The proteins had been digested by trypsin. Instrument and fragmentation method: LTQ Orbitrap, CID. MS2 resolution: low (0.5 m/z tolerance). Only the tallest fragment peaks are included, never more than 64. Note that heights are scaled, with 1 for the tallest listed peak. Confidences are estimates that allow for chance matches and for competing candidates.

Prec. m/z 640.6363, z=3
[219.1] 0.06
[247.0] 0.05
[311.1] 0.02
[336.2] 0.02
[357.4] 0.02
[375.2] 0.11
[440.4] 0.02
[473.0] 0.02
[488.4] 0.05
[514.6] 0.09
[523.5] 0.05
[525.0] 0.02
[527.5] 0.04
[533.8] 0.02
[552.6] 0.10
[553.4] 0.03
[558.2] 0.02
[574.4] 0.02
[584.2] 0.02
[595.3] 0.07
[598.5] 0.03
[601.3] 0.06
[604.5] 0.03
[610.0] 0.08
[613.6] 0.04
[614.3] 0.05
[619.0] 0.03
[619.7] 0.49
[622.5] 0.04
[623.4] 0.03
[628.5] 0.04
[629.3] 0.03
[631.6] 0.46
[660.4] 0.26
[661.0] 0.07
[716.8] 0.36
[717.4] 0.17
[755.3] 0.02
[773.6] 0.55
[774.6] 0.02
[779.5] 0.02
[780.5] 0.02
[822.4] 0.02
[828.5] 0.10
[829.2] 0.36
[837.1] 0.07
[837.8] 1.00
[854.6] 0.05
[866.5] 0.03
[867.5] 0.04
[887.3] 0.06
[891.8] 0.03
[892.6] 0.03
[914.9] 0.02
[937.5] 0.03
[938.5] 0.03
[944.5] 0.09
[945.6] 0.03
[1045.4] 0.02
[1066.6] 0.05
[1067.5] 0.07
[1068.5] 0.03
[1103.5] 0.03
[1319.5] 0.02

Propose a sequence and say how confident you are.
M[+15.9949]VQIITDSTC[+57.0215]DISHQR
Probability correct: 99%
Alternative assignments: n/a

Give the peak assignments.
  219.1 a2+
  247.0 b2+
  375.2 b3+
  552.6 y9++ or y14-H2O+++
  584.2 b5-NH3+
  601.3 b5+
  610.0 y10++
  631.6 b11-H2O++
  660.4 y11++
  716.8 y12++
  755.3 y6+
  773.6 y13++
  828.5 y14-H2O++
  837.8 y14++
  1103.5 y9+
  1319.5 y11+

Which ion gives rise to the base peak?
Identity of m/z 837.8: y14++ - the last 14 residues (QIITDSTCDISHQR), charge 2+.

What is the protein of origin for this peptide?
DegV domain-containing protein (CLNEO_20180, A0A136WE38, Anaerotignum neopropionicum), residues 1 to 16.